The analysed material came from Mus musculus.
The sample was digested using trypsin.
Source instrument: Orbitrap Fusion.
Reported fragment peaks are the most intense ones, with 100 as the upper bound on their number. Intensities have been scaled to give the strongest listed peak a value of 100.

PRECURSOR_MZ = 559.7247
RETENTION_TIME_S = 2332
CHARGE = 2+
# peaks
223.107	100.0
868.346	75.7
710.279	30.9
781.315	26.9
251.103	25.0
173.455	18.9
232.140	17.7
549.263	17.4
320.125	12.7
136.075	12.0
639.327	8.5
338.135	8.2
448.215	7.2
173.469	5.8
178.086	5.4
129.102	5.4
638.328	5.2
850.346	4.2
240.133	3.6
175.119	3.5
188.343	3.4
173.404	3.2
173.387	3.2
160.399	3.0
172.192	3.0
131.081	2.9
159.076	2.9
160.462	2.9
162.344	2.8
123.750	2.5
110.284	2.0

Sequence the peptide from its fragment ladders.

Precursor record: m/z 559.7247 | charge 2+ | neutral mass 1117.435 Da.

y ladder, read from the C-terminal end, beginning with water plus a proton (19.018):
y1 175.119: +156.101 = R
y2 232.140: +57.021 = G
y4 448.215: +216.075 = tentatively D + T, or E + S, order unknown
y5 549.263: +101.048 = T
y6 710.279: +161.016 = C(+58.01)
y7 781.315: +71.036 = A
y8 868.346: +87.031 = S
Difference between MH+ and the last y ion: 250.10 = tentatively S + Y, order unknown

Here is the b series, read from the N-terminus and starting from a proton (1.007):
b2 251.103: +250.096 = tentatively S + Y, order unknown
b3 338.135: +87.032 = S

These steps get as far as <gap 250.096>SAC(+58.01)T<gap 216.075>GR, leaving the gaps open.

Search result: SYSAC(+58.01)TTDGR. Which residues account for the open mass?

SY weighs 250.095, for the gap of 250.096.
TD weighs 216.075, for the gap of 216.075.
Total: 1117.435 Da calculated, 1117.435 Da from the precursor.

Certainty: 99%
Annotated peaks: {"y1": 175.12, "y2": 232.14, "y4": 448.22, "y5": 549.26, "y6": 710.28, "y7": 781.32, "y8": 868.35, "b2": 251.10, "b3": 338.14, "b3-H2O": 320.13, "a2": 223.11, "internal SA-CO": 131.08, "internal SA": 159.08, "Imm-Y": 136.08}